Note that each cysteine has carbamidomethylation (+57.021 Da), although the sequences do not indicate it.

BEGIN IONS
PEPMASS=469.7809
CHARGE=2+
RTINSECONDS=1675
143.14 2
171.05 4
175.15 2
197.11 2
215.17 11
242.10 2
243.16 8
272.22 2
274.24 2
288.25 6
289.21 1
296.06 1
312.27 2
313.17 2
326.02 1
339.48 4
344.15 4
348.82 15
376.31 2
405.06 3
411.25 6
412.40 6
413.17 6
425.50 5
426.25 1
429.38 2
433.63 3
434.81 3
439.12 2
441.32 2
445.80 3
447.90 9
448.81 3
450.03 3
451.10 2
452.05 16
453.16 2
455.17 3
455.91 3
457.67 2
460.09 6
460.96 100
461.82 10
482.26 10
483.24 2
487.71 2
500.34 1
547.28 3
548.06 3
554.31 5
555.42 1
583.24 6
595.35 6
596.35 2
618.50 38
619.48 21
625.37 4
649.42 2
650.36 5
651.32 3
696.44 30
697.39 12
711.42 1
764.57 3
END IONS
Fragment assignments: y(1) +R 175.15, y(3) +HV 411.25, y(4) +A 482.26, y(5) +L 595.35, y(6) +T 696.44, y(6)²⁺ 348.82, b(2) +LE 243.16, b(3) +T 344.15, b(7) 764.57, a(2) 215.17, precursor-H2O²⁺ 460.96, y(4) M+1 483.24, y(5) M+1 596.35, y(6) M+1 697.39
Assignment: LETLAHVR 99%
Modified residues: none
Calculated monoisotopic mass: 937.5345 Da
Intensity explained: 49%
Backbone bonds with an ion: 5 of 7
Observed mass: 937.547 Da

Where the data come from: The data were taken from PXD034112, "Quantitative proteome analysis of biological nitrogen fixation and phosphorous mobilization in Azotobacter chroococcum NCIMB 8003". Digestion enzyme: trypsin. The spectra come from Orbitrap Fusion, and fragmentation was by CID. Fragment m/z values are accurate only to about 0.5.